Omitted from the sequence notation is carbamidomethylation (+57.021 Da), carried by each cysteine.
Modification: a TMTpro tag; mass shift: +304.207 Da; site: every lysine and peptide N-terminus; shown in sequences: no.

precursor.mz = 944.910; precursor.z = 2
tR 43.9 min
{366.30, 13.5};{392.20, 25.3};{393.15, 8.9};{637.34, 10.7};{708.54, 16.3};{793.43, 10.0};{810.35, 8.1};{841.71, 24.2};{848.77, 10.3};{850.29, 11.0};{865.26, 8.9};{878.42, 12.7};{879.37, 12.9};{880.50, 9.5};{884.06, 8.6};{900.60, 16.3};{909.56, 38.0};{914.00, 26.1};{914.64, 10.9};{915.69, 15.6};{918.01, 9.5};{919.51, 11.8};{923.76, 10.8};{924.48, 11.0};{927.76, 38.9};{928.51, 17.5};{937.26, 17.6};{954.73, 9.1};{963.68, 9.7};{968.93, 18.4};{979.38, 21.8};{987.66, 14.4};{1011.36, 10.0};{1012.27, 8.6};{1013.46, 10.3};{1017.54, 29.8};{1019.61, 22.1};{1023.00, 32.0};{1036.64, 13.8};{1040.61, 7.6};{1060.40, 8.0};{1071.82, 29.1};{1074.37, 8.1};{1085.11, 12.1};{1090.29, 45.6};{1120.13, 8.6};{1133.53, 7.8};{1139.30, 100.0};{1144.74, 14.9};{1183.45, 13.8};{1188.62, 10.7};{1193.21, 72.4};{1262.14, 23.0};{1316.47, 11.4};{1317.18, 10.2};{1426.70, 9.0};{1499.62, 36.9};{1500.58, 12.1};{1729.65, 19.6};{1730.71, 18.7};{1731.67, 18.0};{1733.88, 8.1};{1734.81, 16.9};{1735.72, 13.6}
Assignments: y3 +GCR 392.20, y8 1011.36, b3 +CAT 637.34, b4 +A 708.54, b6 +GI 878.42, y3 isotope 393.15
Sequence: CATAGICCSPDGCR, strong
Modifications: only the fixed ones; Chemical formula: C66[13C]7H122N22[15N]2O26S4; Calculated mass: 1887.8020 Da; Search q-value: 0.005; From protein: Oxytocin-neurophysin 1 (Oxt, P01179); Organism: Rattus norvegicus; Neutral mass: 1887.805 Da

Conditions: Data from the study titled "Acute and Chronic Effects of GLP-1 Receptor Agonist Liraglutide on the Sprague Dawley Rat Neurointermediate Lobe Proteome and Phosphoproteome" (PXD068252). Organism: Rattus norvegicus. Conditions of this sample: material: neurointermediate lobe of pituitary; strain: Sprague Dawley; fraction: 10. Enzymatic digestion was performed using trypsin. Instrument used: Orbitrap Fusion Lumos. Fragmentation used: CID. Fragments were measured at unit resolution, so match them within 0.5 m/z.